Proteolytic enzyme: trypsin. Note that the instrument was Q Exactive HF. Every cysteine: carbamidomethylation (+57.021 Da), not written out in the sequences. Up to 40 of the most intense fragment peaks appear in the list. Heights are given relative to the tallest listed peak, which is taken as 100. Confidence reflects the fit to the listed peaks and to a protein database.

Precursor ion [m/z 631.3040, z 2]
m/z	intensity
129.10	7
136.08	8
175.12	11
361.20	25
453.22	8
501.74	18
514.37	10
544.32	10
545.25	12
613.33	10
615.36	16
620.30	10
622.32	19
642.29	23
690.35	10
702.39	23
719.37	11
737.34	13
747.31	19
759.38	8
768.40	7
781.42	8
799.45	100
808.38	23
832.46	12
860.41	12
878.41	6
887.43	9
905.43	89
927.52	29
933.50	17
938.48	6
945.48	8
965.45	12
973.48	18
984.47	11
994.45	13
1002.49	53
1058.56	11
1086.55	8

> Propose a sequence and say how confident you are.
STAPPANFDWR (very strong, 99%)

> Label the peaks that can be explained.
175.12	y1
361.20	y2
453.22	y7^2
501.74	y8^2
642.29	PPANFD internal
737.34	y5
808.38	y6
887.43	y7-H2O
905.43	y7
984.47	y8-H2O
1002.49	y8